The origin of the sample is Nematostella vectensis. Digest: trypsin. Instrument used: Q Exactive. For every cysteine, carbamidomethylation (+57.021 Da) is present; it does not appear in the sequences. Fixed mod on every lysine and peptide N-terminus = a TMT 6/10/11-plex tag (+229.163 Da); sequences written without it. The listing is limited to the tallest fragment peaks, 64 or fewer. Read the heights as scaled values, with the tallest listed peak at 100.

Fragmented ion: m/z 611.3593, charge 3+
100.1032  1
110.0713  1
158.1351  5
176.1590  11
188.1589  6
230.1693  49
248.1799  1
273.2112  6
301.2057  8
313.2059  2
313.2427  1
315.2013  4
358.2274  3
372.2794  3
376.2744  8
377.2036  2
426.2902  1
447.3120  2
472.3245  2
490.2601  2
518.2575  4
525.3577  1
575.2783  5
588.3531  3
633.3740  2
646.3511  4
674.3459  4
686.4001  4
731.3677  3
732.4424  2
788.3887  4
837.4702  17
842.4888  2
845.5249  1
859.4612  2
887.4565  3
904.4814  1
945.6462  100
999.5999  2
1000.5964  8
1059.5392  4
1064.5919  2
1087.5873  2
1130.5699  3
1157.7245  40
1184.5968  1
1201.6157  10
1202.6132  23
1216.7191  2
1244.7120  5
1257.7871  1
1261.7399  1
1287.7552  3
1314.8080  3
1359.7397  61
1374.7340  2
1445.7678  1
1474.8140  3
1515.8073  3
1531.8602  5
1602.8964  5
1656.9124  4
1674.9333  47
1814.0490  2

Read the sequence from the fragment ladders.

Precursor: m/z 611.3593; charge: 3+; neutral mass: 1831.056 Da.

y ladder (C-terminus first), start = water + proton (19.018):
y1 376.2744: +357.2566 = K(+229.16)
y3 588.3531: +212.0787 = possibly D + P
y(n) 1257.7871: +669.4340 = residues left unassigned
y(n) 1314.8080: +57.0209 = G
y(n) 1531.8602: +217.0522 = possibly C(+57.02) + G
Mass difference, last y ion to MH+: 300.20 = A with the terminal +229.16

b ions: N-terminus first, starting mass one proton (1.007):
b1 301.2057: +300.1984 = A with the terminal +229.16
b2 358.2274: +57.0217 = G
b3 518.2575: +160.0301 = C(+57.02)
b4 575.2783: +57.0208 = G
b5 674.3459: +99.0676 = V
b6 731.3677: +57.0218 = G
b7 788.3887: +57.0210 = G
b8 887.4565: +99.0678 = V
b9 1244.7120: +357.2555 = K(+229.16)
b10 1359.7397: +115.0277 = D
Mass difference, last b ion to MH+ minus H2O: 454.31 = possibly K(+229.16) + P

Joining the ladders at b 1359.7397 and y 376.2744: 97.06 = P

Result: AGCGVGGVKDPK, 1831.059 Da (calculated).

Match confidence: very strong
Fragment matches:
230.1693 intact tag
273.2112 a1
301.2057 b1
358.2274 b2
376.2744 y1
490.2601 a3
518.2575 b3
575.2783 b4
588.3531 y3
646.3511 a5
674.3459 b5
731.3677 b6
788.3887 b7
859.4612 a8
887.4565 b8
1216.7191 a9
1244.7120 b9
1257.7871 y8
1314.8080 y9
1359.7397 b10
1531.8602 y11